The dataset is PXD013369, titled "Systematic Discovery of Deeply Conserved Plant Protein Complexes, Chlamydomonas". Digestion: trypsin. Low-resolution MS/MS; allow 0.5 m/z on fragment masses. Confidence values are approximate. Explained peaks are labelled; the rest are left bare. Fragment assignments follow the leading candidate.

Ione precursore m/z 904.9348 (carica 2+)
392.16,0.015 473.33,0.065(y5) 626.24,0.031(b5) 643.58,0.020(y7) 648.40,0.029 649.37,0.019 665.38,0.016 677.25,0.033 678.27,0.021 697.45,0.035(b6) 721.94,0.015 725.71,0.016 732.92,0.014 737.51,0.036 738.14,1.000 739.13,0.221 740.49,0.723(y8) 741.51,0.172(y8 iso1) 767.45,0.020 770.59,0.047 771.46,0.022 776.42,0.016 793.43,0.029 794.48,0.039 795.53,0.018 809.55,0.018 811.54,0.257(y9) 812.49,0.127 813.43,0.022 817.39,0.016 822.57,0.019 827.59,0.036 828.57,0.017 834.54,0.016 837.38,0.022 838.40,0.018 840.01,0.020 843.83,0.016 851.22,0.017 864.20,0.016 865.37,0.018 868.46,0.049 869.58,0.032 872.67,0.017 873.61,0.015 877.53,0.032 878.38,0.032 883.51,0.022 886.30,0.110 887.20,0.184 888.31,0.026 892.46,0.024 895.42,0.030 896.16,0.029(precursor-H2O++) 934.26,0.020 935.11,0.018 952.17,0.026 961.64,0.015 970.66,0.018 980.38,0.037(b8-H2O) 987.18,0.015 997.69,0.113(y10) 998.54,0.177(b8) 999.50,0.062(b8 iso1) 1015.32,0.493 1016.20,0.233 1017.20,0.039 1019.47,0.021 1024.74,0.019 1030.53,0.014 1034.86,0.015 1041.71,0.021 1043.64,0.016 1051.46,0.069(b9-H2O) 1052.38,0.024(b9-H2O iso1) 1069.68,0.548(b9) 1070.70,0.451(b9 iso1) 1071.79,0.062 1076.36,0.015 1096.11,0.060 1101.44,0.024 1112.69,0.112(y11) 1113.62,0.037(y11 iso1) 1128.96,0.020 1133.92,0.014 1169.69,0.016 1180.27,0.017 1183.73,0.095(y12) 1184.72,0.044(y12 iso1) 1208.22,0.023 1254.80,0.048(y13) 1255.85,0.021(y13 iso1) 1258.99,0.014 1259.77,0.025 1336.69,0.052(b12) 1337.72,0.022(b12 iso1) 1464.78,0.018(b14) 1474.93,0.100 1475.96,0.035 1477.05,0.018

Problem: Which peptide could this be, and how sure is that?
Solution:
- FEDYAADWAPGLGAGLR (0.99)